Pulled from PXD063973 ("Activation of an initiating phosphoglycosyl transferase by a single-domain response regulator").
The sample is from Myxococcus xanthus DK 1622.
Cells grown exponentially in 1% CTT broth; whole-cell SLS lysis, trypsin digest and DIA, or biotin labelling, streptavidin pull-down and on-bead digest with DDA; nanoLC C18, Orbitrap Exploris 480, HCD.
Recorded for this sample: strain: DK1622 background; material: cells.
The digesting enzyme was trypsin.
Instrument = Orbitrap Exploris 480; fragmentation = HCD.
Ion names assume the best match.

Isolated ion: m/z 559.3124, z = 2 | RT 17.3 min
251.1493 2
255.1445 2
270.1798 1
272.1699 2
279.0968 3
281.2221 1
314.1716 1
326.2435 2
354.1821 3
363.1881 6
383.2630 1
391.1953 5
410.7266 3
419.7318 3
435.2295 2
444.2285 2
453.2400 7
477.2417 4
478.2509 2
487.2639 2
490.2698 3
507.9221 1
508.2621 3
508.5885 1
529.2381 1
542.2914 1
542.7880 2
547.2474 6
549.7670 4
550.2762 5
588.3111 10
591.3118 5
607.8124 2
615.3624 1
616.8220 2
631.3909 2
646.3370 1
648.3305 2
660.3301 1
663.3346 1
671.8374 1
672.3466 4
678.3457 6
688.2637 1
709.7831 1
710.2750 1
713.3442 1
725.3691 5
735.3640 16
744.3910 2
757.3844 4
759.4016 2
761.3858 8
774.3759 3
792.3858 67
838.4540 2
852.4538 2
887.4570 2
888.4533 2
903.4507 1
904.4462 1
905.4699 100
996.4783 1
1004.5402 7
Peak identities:
391.1953	y3
490.2698	y4
591.3118	y5
678.3457	y6
735.3640	y7
792.3858	y8
905.4699	y9
453.2400	y9(2+)
1004.5402	y10
326.2435	b3
383.2630	b4
660.3301	y6-H2O
774.3759	y8-H2O
887.4570	y9-H2O
888.4533	y9-NH3
444.2285	y9-H2O(2+)
270.1798	internal-VLG
Leading candidate: IVLGGSTVSER (very high)
Modifications: none; Backbone bonds with an ion: 8 of 10; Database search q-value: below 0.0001; Protein's organism: Myxococcus xanthus; Stretches of unproven order: S9-R11